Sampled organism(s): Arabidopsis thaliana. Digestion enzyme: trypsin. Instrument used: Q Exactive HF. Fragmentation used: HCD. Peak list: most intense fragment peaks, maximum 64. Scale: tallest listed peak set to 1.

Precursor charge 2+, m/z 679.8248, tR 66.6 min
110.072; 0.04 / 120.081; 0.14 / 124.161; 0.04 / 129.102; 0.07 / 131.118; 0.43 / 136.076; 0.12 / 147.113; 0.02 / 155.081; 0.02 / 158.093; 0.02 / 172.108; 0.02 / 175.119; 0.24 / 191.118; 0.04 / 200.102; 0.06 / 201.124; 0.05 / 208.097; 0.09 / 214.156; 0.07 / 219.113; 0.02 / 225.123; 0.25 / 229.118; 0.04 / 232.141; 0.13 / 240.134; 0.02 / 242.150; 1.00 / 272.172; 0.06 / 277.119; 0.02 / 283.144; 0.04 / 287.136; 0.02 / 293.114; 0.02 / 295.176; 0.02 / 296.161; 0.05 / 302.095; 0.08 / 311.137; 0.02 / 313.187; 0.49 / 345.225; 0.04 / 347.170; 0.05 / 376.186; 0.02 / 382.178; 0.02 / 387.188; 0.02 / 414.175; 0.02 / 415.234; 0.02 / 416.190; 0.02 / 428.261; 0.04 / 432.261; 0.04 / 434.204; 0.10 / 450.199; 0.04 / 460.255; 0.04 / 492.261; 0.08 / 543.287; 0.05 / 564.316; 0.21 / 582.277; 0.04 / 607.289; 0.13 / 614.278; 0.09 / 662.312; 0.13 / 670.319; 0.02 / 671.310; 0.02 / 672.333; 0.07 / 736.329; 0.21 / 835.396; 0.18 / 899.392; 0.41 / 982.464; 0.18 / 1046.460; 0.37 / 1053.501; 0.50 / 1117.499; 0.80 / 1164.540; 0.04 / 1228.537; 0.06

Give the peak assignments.
b2 (242.150), y9 (1117.499), y9-64 (1053.501), b3 (313.187), y7 (899.392), y8 (1046.460), b2-17 (225.123), y1 (175.119), y6 (736.329), y8-64 (982.464), y7-64 (835.396), imm(F) (120.081), y5 (607.289), y2 (232.141), imm(Y) (136.076), y10-18^2 (614.278), y4 (492.261), y6-64 (672.333), a2 (214.156), y10-17 (1228.537), int QA (200.102), y5-64 (543.287), b3-17 (296.161), int QAF (347.170), y4-64 (428.261), y7^2 (450.199), y3 (345.225), b4 (460.255), a4 (432.261), int AF-28 (191.118), int FY-28 (283.144), b3-18 (295.176), int AFY (382.178), int AF (219.113), int QA-28 (172.108), int YE (293.114), p-17^2 (671.310), y1-17 (158.093), int FY (311.137)

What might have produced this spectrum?
LQAFYEDM[Oxidation]IGR
Match confidence: 0.99